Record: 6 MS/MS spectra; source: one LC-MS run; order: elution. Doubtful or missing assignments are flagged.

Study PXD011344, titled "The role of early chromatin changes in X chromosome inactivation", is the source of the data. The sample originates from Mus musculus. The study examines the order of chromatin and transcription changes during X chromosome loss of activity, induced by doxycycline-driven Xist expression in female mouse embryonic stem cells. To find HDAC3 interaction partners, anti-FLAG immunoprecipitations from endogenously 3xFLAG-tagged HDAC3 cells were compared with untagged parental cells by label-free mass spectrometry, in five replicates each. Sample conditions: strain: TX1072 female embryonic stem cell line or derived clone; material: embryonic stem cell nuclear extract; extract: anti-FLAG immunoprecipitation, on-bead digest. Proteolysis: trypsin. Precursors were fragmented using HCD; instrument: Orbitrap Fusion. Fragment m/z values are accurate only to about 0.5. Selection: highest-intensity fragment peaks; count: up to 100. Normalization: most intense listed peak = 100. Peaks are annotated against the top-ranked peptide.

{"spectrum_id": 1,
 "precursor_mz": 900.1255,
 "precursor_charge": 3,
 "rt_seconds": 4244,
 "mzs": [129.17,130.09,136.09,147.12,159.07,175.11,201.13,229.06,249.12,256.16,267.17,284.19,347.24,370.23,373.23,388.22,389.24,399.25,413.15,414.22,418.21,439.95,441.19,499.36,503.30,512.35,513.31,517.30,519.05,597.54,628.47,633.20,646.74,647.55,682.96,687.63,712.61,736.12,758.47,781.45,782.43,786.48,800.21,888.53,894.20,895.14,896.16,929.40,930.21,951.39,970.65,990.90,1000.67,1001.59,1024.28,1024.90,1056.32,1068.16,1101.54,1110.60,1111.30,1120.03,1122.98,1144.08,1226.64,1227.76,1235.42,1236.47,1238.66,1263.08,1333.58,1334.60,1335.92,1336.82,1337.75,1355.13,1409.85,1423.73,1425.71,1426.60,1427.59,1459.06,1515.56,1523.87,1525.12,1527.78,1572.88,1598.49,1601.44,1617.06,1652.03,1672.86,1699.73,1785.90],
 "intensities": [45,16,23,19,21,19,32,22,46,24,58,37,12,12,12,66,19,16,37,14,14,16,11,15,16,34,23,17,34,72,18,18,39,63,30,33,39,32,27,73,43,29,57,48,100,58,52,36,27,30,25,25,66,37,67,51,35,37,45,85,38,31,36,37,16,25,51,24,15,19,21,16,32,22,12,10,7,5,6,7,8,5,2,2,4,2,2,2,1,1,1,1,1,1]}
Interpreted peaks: 175.11 y1 | 201.13 a2 | 229.06 b2 | 399.25 y3-NH3 | 499.36 y4-H2O | 517.30 y4 | 647.55 b16+++ | 682.96 y12++ | 687.63 y6 | 736.12 b12++ | 758.47 y7 | 800.21 b13++ | 894.20 precursor-H2O+++ | 970.65 b16++ | 990.90 y17++ | 1000.67 y9 | 1001.59 y9 13C | 1120.03 y19++ | 1227.76 y11 | 1235.42 y21++ | 1333.58 b11 | 1334.60 b11 13C
Suggested sequence: EVTEEEAERFIHQVNQAAVTIQR with an M+1 precursor (99%)

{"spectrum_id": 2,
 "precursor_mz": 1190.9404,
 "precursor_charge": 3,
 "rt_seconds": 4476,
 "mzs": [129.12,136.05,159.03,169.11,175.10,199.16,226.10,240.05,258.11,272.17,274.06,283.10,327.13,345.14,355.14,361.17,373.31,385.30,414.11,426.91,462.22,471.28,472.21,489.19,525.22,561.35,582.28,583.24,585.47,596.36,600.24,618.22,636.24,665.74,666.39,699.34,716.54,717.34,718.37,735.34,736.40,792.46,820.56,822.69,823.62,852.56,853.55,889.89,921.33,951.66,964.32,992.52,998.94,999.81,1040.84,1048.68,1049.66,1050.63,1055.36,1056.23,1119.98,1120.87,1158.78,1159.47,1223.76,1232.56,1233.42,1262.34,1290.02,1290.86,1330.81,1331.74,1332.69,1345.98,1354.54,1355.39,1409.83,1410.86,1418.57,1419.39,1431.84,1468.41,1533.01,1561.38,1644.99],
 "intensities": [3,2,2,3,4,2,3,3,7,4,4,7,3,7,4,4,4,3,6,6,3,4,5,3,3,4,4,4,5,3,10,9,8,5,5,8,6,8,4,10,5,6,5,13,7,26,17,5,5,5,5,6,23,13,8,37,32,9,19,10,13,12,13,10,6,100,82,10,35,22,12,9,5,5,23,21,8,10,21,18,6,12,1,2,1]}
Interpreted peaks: 258.11 b3-H2O | 272.17 y2 | 345.14 b4-H2O | 385.30 y3 | 426.91 y8++ | 489.19 b6-H2O | 585.47 y5 | 618.22 b7-H2O | 636.24 b7 | 716.54 y14++ | 717.34 b8-H2O | 718.37 b8-H2O 13C | 735.34 b8 | 736.40 b8 13C | 822.69 y16++ | 852.56 y8 | 853.55 y8 13C | 951.66 y9 | 992.52 b10 | 998.94 y19++ | 1048.68 y10 | 1055.36 y20++ | 1119.98 y21++ | 1158.78 y11-H2O | 1223.76 y23-H2O++ | 1232.56 y23++ | 1262.34 b24++ | 1290.02 y24++ | 1330.81 y13 | 1331.74 y13 13C | 1354.54 y25++ | 1409.83 y26-H2O++ | 1418.57 y26++ | 1431.84 y14 | 1468.41 y27++ | 1561.38 y29++
Suggested sequence: SSTSSGEVQEDPQ[Deamidated]ELRPVPDTPGQPVPAVSLLPR (60%)

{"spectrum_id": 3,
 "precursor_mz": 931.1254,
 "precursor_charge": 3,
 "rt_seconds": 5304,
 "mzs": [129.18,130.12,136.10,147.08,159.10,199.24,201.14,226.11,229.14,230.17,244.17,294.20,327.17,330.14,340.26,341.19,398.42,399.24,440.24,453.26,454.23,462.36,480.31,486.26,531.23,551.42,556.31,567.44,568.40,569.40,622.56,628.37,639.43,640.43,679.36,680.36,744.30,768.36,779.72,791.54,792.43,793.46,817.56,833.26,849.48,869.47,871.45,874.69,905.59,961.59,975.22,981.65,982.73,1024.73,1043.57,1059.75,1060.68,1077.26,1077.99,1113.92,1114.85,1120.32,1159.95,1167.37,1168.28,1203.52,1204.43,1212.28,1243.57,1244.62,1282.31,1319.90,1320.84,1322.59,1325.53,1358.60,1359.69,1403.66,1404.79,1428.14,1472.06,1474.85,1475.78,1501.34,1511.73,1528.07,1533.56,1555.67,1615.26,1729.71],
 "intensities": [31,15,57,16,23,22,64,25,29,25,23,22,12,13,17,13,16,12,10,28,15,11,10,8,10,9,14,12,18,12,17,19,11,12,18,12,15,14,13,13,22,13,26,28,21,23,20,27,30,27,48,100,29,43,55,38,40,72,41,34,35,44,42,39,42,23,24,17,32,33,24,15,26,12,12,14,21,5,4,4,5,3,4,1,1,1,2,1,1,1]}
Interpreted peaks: 129.18 y1-H2O | 136.10 imm(Y) | 147.08 y1 | 201.14 a2 | 229.14 b2 | 294.20 y2 | 330.14 b3 | 440.24 b4-H2O | 556.31 y4 | 744.30 b7 or y12++ | 871.45 y7 | 975.22 y16++ | 1024.73 y17++ | 1043.57 b10 | 1059.75 y18++ | 1167.37 y20++ | 1244.62 y10 | 1282.31 y22++ | 1359.69 y11
Suggested sequence: DLTQNTAVSINFKDPQ[Deamidated]FAEDYVFK (40%); alternatively DLTQNTAVSIN[Deamidated]FKDPQFAEDYVFK (25%); alternatively DLTQNTAVSINFKDPQFAEDYVFK with an M+1 precursor (20%)

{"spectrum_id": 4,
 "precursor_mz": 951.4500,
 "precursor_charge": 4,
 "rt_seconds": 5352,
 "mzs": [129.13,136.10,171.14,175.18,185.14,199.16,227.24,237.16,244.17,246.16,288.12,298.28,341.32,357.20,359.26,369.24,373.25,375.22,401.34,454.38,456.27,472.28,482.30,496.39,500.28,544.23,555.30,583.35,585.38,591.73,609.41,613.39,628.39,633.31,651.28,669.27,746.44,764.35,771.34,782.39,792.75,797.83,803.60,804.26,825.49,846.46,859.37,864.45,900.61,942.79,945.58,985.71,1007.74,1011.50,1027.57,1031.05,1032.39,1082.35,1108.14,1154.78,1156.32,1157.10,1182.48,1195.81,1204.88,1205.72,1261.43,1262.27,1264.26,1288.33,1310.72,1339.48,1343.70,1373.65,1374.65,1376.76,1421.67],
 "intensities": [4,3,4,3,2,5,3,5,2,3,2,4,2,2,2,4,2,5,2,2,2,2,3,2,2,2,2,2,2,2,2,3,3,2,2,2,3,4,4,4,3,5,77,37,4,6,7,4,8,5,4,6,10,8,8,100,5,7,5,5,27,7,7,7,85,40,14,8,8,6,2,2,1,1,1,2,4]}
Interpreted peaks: 136.10 imm(Y) | 175.18 y1 | 237.16 a2 | 246.16 y2 | 357.20 y3-H2O | 375.22 y3 | 651.28 b6-H2O | 669.27 b6 | 764.35 b7-H2O | 782.39 b7 | 803.60 y21+++ | 900.61 y15++ | 945.58 b18++ | 1007.74 y17++ or y27+++ | 1156.32 y20++ | 1182.48 b11 | 1204.88 y21++ | 1261.43 y22++
Suggested sequence: TYSSDDILDDGVLPPTVTLSETSYQSERLEDEAR with an M+1 precursor (55%); alternatively TYSSDDILDDGVLPPTVTLSETSYQ[Deamidated]SERLEDEAR (30%)

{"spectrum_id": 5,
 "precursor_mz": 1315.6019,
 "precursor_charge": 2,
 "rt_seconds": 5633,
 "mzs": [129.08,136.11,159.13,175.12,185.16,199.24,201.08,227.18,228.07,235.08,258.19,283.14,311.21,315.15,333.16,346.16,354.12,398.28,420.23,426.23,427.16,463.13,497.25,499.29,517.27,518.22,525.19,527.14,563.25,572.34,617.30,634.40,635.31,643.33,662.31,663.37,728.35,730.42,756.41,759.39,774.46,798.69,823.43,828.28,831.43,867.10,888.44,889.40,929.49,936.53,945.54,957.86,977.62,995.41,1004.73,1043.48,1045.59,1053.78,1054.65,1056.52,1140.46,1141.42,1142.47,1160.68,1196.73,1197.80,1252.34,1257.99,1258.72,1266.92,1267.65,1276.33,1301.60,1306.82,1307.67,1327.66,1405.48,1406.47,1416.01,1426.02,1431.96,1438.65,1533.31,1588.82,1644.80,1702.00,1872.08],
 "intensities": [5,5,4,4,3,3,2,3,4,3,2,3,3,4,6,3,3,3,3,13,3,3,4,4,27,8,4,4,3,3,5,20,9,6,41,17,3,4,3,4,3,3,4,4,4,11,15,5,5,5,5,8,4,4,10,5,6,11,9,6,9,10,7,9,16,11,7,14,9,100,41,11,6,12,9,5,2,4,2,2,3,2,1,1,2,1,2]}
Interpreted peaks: 129.08 y1-H2O | 159.13 imm(W) | 283.14 a2 | 311.21 b2 | 315.15 y2-H2O | 333.16 y2 | 398.28 a3 | 420.23 y3 | 426.23 b3 | 427.16 b3 13C | 497.25 a4 | 499.29 y4-H2O | 517.27 y4 | 518.22 y4 13C | 525.19 b4 | 634.40 a5 | 643.33 y6-H3PO4 | 662.31 b5 | 663.37 b5 13C | 730.42 y7-H3PO4 | 759.39 b6 | 774.46 y15-H3PO4++ | 828.28 y7 | 831.43 y8-H3PO4 | 888.44 b7 | 889.40 b7 13C | 929.49 y8 | 945.54 y9-H3PO4 | 1004.73 y19-H3PO4++ | 1043.48 y9 | 1053.78 y19++ | 1056.52 b9 | 1160.68 y21++ | 1196.73 b11-H2O | 1197.80 b11-H2O 13C | 1266.92 precursor-H3PO4++ | 1306.82 precursor-H2O++ | 1327.66 b12 | 1644.80 y16-H3PO4 | 1702.00 b15
Suggested sequence: YFDVHPEPAASLFLNTSGS[Phospho]PSWK (75%); alternatively YFDVHPEPAASLFLNTS[Phospho]GSPSWK (25%)

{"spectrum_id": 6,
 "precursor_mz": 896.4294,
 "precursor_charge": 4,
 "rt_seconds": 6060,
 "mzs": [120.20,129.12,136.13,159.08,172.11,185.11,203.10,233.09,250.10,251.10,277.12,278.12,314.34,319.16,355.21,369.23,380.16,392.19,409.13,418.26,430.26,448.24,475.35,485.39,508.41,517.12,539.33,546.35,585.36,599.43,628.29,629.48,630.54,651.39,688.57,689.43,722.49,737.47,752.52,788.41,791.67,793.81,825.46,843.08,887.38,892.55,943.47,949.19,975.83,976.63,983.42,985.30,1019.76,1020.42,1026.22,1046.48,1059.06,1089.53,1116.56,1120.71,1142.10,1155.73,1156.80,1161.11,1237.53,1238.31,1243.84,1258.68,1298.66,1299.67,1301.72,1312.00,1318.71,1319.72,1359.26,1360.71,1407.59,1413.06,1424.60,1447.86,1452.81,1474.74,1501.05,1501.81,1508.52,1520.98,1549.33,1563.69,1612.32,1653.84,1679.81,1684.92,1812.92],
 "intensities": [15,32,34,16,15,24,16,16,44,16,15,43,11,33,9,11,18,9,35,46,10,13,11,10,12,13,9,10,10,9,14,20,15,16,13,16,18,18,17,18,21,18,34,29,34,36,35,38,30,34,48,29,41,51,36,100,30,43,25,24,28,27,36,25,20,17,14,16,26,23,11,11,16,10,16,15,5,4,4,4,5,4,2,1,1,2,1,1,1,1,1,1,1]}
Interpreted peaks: 120.20 imm(F) | 136.13 imm(Y) | 250.10 a2 | 278.12 b2 | 392.19 b3-NH3 | 409.13 b3 | 508.41 b4 | 688.57 y6 | 737.47 b6 | 825.46 y7 | 843.08 y16++ | 949.19 y25+++ or b15++ | 975.83 y18++ | 985.30 y9 or b16++ | 1116.56 y10 | 1155.73 y21++ | 1156.80 y30+++ | 1237.53 y22++ | 1258.68 y12 | 1447.86 b25++ | 1684.92 y16
Suggested sequence: NYMVQTEDQYVFIHEALLEAAMCGHTEVLAR with an M+1 precursor (95%)